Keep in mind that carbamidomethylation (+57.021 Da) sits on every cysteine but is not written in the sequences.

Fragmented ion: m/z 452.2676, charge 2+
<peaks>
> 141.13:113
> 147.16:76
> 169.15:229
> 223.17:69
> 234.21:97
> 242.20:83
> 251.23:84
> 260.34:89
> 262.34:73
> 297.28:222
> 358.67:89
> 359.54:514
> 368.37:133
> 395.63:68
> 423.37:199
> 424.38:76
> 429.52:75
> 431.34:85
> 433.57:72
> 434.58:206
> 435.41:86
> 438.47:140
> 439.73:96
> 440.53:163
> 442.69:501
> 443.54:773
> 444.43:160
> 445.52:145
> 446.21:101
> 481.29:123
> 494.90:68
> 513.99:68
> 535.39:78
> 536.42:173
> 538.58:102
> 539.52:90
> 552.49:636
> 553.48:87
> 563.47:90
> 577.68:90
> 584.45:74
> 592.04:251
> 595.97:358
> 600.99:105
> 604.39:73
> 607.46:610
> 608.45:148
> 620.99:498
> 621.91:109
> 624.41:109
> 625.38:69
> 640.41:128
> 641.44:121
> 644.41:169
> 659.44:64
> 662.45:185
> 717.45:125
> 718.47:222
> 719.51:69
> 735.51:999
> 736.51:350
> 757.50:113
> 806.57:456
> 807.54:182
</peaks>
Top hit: PAQALYLK, near certain, 99%
Modifications: none | Chemical formula: C43H70N10O11 | Monoisotopic mass: 902.5226 Da | Error: -2.1 ppm | Explained intensity: 46% | Observed mass: 902.521 Da
What each peak is: y1 = 147.16, y2 = 260.34, y3 = 423.37, y4 = 536.42, y5 = 607.46, y6 = 735.51, y7 = 806.57, b2 = 169.15, b3 = 297.28, b5 = 481.29, b6 = 644.41, b7 = 757.50, y6-NH3 = 718.47, a2 = 141.13, y6²⁺ or b4 = 368.37, prec-H2O²⁺ = 443.54, y3 iso1 = 424.38, y5 iso1 = 608.45, y6-NH3 iso1 = 719.51, y6 iso1 = 736.51, y7 iso1 = 807.54

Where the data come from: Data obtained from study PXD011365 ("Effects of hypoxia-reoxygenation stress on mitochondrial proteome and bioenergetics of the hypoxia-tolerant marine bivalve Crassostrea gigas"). Sample origin: Magallana gigas. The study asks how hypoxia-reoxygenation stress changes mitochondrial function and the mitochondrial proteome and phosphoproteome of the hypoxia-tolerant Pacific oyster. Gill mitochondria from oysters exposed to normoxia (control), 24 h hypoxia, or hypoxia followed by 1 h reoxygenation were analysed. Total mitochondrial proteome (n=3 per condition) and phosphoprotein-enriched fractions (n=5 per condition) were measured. The sample: material: gill mitochondria; extract: phosphoprotein-enriched mitochondrial proteins. The digestion used trypsin. Low-resolution MS/MS; allow 0.5 m/z on fragment masses.